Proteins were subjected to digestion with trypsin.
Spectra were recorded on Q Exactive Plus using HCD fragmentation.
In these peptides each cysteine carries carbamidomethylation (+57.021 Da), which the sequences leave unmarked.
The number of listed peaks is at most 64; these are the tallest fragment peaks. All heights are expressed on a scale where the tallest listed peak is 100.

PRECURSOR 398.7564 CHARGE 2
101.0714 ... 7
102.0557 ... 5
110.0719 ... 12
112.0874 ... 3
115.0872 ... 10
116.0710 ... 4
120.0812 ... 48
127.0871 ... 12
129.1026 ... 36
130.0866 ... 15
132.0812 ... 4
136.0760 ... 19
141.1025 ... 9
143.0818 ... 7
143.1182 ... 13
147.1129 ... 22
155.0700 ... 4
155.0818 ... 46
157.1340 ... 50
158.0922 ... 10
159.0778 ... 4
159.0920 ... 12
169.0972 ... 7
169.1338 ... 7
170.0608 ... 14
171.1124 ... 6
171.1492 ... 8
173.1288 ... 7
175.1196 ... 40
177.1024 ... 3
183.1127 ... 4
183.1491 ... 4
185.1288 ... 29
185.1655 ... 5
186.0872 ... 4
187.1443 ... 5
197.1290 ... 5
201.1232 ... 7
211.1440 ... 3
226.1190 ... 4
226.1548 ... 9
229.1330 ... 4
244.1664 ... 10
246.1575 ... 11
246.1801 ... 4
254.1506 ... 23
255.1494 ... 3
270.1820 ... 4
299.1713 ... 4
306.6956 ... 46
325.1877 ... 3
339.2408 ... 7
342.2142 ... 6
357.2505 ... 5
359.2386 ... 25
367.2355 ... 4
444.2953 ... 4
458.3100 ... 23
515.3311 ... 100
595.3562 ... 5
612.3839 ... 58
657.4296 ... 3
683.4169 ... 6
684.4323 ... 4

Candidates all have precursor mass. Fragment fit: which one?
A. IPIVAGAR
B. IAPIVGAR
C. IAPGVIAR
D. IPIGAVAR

Chosen: C (IAPGVIAR). Match counts for b and y ions: 5 for A, 8 for B, 10 for C and 5 for D.

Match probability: 99%
Peak assignments: 112.0874 (immonium R-NH3), 127.0871 (internal PG-CO), 141.1025 (internal AP-CO), 155.0818 (internal PG), 157.1340 (a2), 158.0922 (y1-NH3), 169.0972 (internal AP), 175.1196 (y1), 185.1288 (b2), 226.1190 (internal APG), 229.1330 (y2-NH3), 246.1575 (y2), 254.1506 (internal PGV), 255.1494 (internal PGV 13C), 270.1820 (internal GVI), 306.6956 (y6 2+), 325.1877 (internal APGV), 342.2142 (y7 2+), 359.2386 (y3), 367.2355 (internal PGVI), 458.3100 (y4), 515.3311 (y5), 595.3562 (y6-NH3), 612.3839 (y6), 683.4169 (y7)